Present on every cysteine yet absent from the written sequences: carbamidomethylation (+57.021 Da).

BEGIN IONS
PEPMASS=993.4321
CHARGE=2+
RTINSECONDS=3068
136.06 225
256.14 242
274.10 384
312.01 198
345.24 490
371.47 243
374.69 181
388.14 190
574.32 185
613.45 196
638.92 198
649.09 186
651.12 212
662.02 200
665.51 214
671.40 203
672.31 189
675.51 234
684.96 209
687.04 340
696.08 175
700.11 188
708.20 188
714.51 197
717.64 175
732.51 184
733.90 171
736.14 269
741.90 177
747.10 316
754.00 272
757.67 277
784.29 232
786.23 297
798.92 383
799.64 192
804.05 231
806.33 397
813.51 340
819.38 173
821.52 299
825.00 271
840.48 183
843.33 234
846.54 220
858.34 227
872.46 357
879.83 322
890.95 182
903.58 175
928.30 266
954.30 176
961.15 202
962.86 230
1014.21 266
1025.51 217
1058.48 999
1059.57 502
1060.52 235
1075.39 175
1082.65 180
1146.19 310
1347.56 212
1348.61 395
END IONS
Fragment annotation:
  136.06 Y immonium
  256.14 b3-18
  274.10 b3
  388.14 y3
  574.32 y4
  846.54 y7
  928.30 b8
  1025.51 b9
  1058.48 y9
  1059.57 y9 isotope
  1347.56 y11
Leading candidate: DGTYTTCEPDSNAWQLK
Match confidence: 99%
Formula: C84H124N22O32S
Precursor error: +1.2 ppm
Bond coverage: 7 of 16
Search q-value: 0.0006
Order not fixed by the main ion series: D1-T3, Y4-T6, C7-E8, S11-A13, Q15-K17

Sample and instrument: Proteins were cut into peptides with trypsin. MS/MS on Orbitrap Fusion, fragmentation by HCD. Fragment m/z values are accurate only to about 0.5.